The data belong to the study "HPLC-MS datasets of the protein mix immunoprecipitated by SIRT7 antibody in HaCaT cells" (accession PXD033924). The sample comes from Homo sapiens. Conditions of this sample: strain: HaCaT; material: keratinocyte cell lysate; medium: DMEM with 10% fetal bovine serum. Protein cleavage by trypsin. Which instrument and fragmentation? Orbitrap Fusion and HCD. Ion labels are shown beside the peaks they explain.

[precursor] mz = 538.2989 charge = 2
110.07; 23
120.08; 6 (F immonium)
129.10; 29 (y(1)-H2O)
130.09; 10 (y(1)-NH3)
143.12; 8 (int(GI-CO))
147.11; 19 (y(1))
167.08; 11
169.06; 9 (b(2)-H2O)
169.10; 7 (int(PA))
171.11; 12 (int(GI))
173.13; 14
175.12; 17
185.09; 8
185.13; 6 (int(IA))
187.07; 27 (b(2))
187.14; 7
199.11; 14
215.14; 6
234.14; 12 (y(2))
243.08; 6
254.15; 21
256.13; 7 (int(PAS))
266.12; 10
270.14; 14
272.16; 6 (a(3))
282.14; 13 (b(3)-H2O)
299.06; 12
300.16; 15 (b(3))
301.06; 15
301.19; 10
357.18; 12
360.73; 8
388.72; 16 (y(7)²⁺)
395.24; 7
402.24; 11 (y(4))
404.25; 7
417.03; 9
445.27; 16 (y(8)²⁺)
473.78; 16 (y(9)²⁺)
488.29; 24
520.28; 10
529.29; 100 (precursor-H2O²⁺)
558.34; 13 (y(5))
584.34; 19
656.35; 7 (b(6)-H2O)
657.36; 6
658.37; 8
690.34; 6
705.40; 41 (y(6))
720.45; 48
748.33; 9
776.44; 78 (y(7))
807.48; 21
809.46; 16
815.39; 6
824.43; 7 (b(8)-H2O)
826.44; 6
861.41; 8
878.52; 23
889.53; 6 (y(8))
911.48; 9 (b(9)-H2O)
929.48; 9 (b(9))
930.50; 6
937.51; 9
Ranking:
1. EGIAFRPASK 99%
Formula: C48H78N14O14
Theoretical neutral mass: 1074.5822 Da
Precursor mass error: +1.0 ppm
Share of listed intensity explained: 53%
Cleavages seen: 8 of 9
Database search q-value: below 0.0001
Source protein: Desmoglein-3 (DSG3, P32926)
Position in protein: 379-388
Organism: Homo sapiens